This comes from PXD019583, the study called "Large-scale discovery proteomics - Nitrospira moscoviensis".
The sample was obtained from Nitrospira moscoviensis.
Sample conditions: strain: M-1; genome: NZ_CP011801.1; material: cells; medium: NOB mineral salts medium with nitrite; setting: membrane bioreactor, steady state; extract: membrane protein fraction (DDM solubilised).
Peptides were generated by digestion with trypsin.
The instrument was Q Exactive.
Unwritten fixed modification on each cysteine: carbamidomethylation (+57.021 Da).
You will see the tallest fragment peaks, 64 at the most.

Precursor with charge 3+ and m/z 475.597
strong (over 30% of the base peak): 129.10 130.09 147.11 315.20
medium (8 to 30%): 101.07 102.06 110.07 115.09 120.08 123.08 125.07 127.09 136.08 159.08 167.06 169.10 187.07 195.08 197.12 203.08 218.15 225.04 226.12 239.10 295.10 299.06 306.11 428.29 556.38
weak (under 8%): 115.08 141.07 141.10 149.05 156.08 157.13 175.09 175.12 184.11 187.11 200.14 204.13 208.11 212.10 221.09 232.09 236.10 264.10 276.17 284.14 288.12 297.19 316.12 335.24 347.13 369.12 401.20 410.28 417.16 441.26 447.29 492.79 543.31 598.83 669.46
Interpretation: NPQTGEEIKIPAK, probability 99%
Modifications: none
Formula: C62H105N17O21
Calculated mass: 1423.7671 Da
Matched intensity: 51%
Backbone bonds with an ion: 9 of 12
Protein: Viral histone-like protein (hupB, A0A0K2GIF8)
Location: 64-76
Neutral mass: 1423.769 Da
Fragment matches:
y1-H2O	129.10
y3	315.20
y1	147.11
y1-NH3	130.09
y4	428.29
y5	556.38
imm E	102.06
b2-NH3	195.08
y2	218.15
imm Q	101.07
b2	212.10
y10++	543.31
y3-H2O	297.19
a2	184.11
internal GEE	316.12
y6++	335.24
y6	669.46
y2-H2O	200.14
y11-NH3++	598.83
internal TGEE	417.16
internal TGE	288.12
y9++	492.79
y4-H2O	410.28